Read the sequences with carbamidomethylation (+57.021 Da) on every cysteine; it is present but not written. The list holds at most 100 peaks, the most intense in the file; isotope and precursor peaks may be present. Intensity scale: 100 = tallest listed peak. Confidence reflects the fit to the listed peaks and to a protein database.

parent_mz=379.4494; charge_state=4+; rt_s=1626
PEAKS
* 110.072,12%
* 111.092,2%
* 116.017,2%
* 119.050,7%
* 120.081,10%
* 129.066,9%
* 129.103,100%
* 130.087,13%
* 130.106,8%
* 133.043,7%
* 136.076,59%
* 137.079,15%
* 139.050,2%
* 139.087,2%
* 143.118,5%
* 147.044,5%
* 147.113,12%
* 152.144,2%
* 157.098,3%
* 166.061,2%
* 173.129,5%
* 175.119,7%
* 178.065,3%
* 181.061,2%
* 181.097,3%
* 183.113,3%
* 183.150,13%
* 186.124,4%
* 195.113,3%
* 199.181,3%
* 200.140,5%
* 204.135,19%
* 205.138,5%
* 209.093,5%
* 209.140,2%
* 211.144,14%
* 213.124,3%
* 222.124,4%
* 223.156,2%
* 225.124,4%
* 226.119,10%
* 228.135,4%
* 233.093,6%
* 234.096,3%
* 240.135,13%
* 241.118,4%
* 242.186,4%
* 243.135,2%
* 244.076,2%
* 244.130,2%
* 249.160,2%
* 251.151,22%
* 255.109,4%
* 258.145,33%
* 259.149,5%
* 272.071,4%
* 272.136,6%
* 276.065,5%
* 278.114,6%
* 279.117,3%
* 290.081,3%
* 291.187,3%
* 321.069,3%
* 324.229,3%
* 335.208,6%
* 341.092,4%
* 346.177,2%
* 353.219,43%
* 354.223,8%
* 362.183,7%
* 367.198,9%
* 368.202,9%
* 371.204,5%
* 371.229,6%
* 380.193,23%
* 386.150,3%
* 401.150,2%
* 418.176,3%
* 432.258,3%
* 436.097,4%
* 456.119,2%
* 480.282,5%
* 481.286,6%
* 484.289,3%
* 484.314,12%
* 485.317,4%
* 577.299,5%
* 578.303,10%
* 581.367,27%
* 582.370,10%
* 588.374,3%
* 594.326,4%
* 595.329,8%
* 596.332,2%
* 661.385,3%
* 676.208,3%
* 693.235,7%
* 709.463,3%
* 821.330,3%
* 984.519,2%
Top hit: LKECCDKPLLE(-h2o)K (90%)
Elemental formula: C65H111N17O20S2; Mass error: +3.4 ppm; Bond coverage: 8 of 11; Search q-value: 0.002; Taxon: Bos taurus; Neutral mass: 1513.768 Da; Residues the ladder does not order: L1-K2, C5-D6
Explained peaks: {"147.113": "y1", "258.145": "y2", "484.314": "y4", "581.367": "y5", "291.187": "y5(2+)", "709.463": "y6", "984.519": "y8", "242.186": "b2", "371.229": "b3", "129.103": "y1-H2O", "130.087": "y1-NH3", "240.135": "y2-H2O", "241.118": "y2-NH3", "353.219": "b3-H2O", "324.229": "PLL internal", "418.176": "KEC internal", "436.097": "CCD internal", "133.043": "immonium C(cam)", "130.106": "y1-H2O M+1", "259.149": "y2 M+1", "354.223": "b3-H2O M+1", "485.317": "y4 M+1", "582.370": "y5 M+1"}

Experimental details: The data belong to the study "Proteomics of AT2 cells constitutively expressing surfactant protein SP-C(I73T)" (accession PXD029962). Sample species: Mus musculus. AT2 cells isolated, proteins extracted by MPLEx, reduced, alkylated, trypsin digested, C18 desalted; nanoLC (70 cm C18) on Q Exactive HF-X, data-dependent HCD, label-free. Recorded for this sample: strain: C57BL/6J; material: isolated lung alveolar type 2 cells; genotype: Sftpc I73T knock-in with Emc3 deletion in AT2 cells (I73T/CreERT;Emc3 flox/flox). Protease: trypsin. Tandem mass spectra were obtained by HCD.